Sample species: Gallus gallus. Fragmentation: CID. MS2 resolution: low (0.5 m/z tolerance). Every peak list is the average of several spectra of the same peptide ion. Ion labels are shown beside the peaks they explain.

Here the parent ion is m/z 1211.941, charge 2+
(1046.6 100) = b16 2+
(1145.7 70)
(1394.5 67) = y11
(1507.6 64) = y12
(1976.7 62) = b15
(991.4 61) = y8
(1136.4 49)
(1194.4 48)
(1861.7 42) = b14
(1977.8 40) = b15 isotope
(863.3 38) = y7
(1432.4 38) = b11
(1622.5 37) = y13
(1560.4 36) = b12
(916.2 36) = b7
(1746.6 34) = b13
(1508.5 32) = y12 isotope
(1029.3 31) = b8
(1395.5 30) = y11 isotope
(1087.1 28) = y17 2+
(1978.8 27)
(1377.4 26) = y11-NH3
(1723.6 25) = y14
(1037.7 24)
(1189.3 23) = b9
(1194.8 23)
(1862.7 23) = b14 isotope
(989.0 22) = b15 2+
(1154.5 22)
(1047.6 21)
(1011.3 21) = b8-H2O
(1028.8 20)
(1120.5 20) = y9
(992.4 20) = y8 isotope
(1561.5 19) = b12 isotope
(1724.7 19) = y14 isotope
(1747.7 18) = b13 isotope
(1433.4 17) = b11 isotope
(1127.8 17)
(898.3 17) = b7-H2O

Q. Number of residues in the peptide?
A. 19 residues long.

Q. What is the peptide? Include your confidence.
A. YSC(cam)C(cam)ETDLC(cam)NEKWDDDPTD, probability 0.99

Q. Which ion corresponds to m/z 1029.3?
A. What appears at m/z 1029.3 is b8, namely the first 8 residues (YSCCETDL), charge 1+.